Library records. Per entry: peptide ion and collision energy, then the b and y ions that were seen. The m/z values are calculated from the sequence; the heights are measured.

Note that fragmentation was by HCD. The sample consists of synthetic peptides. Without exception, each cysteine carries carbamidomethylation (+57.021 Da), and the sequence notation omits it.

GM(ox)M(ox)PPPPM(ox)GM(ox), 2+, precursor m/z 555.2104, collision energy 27
166.053 <480> (y1)
205.064 <480> (b2)
223.075 <679> (y2)
352.100 <639> (b3)
370.110 <90> (y3)
449.152 <160> (b4)
467.163 <350> (y4)
546.205 <250> (b5)
564.216 <719> (y5)
643.258 <150> (b6)
661.268 <440> (y6)
740.311 <100> (b7)
758.321 <999> (y7)
887.346 <220> (b8)

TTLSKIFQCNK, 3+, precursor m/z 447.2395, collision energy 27
147.113 <280> (y1)
203.103 <260> (b2)
261.156 <40> (y2)
316.187 <130> (b3)
322.703 <40> (b6²⁺)
421.186 <100> (y3)
469.250 <220> (y7²⁺)
512.766 <599> (y8²⁺)
531.314 <20> (b5)
549.245 <100> (y4)
569.308 <999> (y9²⁺)
619.832 <380> (y10²⁺)
644.398 <60> (b6)
696.313 <330> (y5)
809.397 <240> (y6)
937.492 <50> (y7)
1024.524 <50> (y8)

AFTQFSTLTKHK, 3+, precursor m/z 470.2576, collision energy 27
147.113 <50> (y1)
219.113 <220> (b2)
257.161 <10> (y4²⁺)
284.172 <100> (y2)
313.703 <20> (y5²⁺)
320.160 <30> (b3)
364.227 <20> (y6²⁺)
407.743 <40> (y7²⁺)
412.267 <30> (y3)
481.277 <190> (y8²⁺)
513.314 <110> (y4)
545.306 <150> (y9²⁺)
595.830 <999> (y10²⁺)
626.398 <60> (y5)
631.830 <40> (b11²⁺)
669.364 <140> (y11²⁺)
727.446 <60> (y6)
814.478 <140> (y7)
961.547 <230> (y8)

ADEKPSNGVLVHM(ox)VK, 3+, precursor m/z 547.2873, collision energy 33
147.113 <230> (y1)
187.071 <380> (b2)
246.181 <70> (y2)
265.641 <190> (y4²⁺)
271.134 <30> (b5²⁺)
315.176 <220> (y5²⁺)
316.114 <60> (b3)
371.672 <30> (b7²⁺)
371.718 <310> (y6²⁺)
393.217 <350> (y3)
400.183 <170> (b8²⁺)
421.252 <30> (y7²⁺)
444.209 <70> (b4)
449.717 <30> (b9²⁺)
449.763 <50> (y8²⁺)
506.259 <50> (b10²⁺)
506.784 <30> (y9²⁺)
530.276 <999> (y4)
550.300 <80> (y10²⁺)
598.826 <529> (y11²⁺)
624.323 <30> (b12²⁺)
628.294 <60> (b6)
629.344 <649> (y5)
662.874 <110> (y12²⁺)
697.840 <50> (b13²⁺)
727.395 <70> (y13²⁺)
742.428 <899> (y6)
784.909 <30> (y14²⁺)
799.358 <829> (b8)
841.496 <60> (y7)
898.427 <330> (b9)
1011.511 <110> (b10)
1012.561 <70> (y9)
1099.593 <50> (y10)
1196.646 <50> (y11)

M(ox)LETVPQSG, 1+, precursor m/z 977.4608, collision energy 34
261.127 <190> (b2)
291.130 <180> (y3)
388.183 <999> (y4)
390.169 <90> (b3)
491.217 <80> (b4)
590.285 <70> (b5)

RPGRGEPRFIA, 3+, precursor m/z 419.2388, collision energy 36
203.139 <60> (y2)
234.146 <96> (b4²⁺)
254.161 <241> (b2)
262.656 <60> (b5²⁺)
302.184 <24> (y5²⁺)
311.183 <108> (b3)
327.178 <505> (b6²⁺)
375.704 <265> (b7²⁺)
453.754 <24> (b8²⁺)
501.778 <72> (y9²⁺)
527.289 <36> (b9²⁺)
550.304 <999> (y10²⁺)
603.361 <891> (y5)
732.404 <36> (y6)
750.401 <36> (b7)
789.425 <193> (y7)

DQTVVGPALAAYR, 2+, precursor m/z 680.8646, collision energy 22
175.119 <20> (y1)
244.093 <310> (b2)
338.182 <30> (y2)
345.140 <280> (b3)
409.219 <40> (y3)
444.209 <440> (b4)
459.264 <30> (y9²⁺)
480.257 <80> (y4)
508.798 <10> (y10²⁺)
543.277 <330> (b5)
559.322 <70> (y11²⁺)
593.341 <20> (y5)
600.299 <130> (b6)
761.430 <370> (y7)
818.452 <999> (y8)
881.473 <20> (b9)
917.520 <989> (y9)
952.510 <10> (b10)
1016.589 <140> (y10)
1117.636 <150> (y11)

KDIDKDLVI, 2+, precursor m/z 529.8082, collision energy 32
132.102 <707> (y1)
231.170 <638> (y2)
244.129 <388> (b2)
357.213 <388> (b3)
358.185 <180> (b6²⁺)
414.727 <818> (b7²⁺)
464.261 <999> (b8²⁺)
472.240 <610> (b4)
587.376 <83> (y5)
600.335 <291> (b5)
702.403 <111> (y6)
715.362 <333> (b6)
815.487 <139> (y7)
828.446 <582> (b7)
927.515 <361> (b8)
930.514 <180> (y8)

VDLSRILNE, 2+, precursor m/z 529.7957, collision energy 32
148.060 <250> (y1)
215.103 <390> (b2)
262.103 <260> (y2)
375.187 <50> (y3)
571.320 <160> (b5)
644.373 <100> (y5)
684.404 <240> (b6)
731.405 <599> (y6)
797.488 <440> (b7)
844.489 <999> (y7)
911.531 <210> (b8)
959.516 <869> (y8)

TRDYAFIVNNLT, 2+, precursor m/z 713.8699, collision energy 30
120.066 <50> (y1)
233.150 <120> (y2)
258.156 <30> (b2)
347.193 <30> (y3)
373.183 <50> (b3)
377.680 <40> (b6²⁺)
434.222 <170> (b7²⁺)
461.235 <30> (y4)
483.756 <100> (b8²⁺)
536.246 <60> (b4)
540.777 <100> (b9²⁺)
560.304 <20> (y5)
597.799 <340> (b10²⁺)
607.283 <200> (b5)
654.341 <300> (b11²⁺)
754.352 <669> (b6)
867.436 <999> (b7)
966.504 <589> (b8)
1080.547 <260> (b9)
1194.590 <420> (b10)

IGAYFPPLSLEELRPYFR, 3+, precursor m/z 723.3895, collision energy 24
171.113 <70> (b2)
242.150 <100> (b3)
405.213 <50> (b4)
552.282 <80> (b5)
760.417 <70> (y12²⁺)
808.943 <999> (y13²⁺)
882.478 <300> (y14²⁺)
964.009 <100> (y15²⁺)
999.528 <40> (y16²⁺)
1028.039 <90> (y17²⁺)

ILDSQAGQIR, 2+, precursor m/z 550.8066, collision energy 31
175.119 <70> (y1)
227.175 <110> (b2)
342.202 <70> (b3)
473.283 <160> (y4)
544.320 <260> (y5)
672.379 <80> (y6)
759.411 <290> (y7)
874.438 <999> (y8)
987.522 <180> (y9)

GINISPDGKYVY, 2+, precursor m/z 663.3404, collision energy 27
171.113 <280> (b2)
182.081 <390> (y1)
281.150 <80> (y2)
285.156 <999> (b3)
398.240 <100> (b4)
421.208 <40> (y7²⁺)
464.724 <30> (y8²⁺)
485.272 <190> (b5)
523.269 <30> (b10²⁺)
572.308 <20> (y4)
572.803 <20> (b11²⁺)
578.288 <50> (y10²⁺)
629.329 <80> (y5)
744.356 <60> (y6)
841.409 <759> (y7)
882.468 <90> (b9)
928.441 <659> (y8)
1041.525 <100> (y9)
1045.531 <370> (b10)
1144.600 <200> (b11)
1155.568 <60> (y10)